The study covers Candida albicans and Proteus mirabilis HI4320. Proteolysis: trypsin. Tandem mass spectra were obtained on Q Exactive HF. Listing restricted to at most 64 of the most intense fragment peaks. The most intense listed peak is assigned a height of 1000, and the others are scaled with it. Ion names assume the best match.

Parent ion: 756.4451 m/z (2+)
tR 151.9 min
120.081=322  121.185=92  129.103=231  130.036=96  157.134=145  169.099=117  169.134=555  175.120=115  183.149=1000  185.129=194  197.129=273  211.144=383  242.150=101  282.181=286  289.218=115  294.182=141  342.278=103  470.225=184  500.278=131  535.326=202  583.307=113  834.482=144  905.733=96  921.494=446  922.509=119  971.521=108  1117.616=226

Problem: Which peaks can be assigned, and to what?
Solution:
m/z 921.49: y8
m/z 120.08: imm. F
m/z 282.18: b3
m/z 129.10: y1-H2O
m/z 1117.62: y10
m/z 535.33: y4
m/z 185.13: b2
m/z 470.23: internal-PVSAD
m/z 157.13: a2
m/z 834.48: y7
m/z 294.18: y2
m/z 583.31: internal-PVSADI

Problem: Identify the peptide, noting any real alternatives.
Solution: IAPLPVSADILQFK, 0.99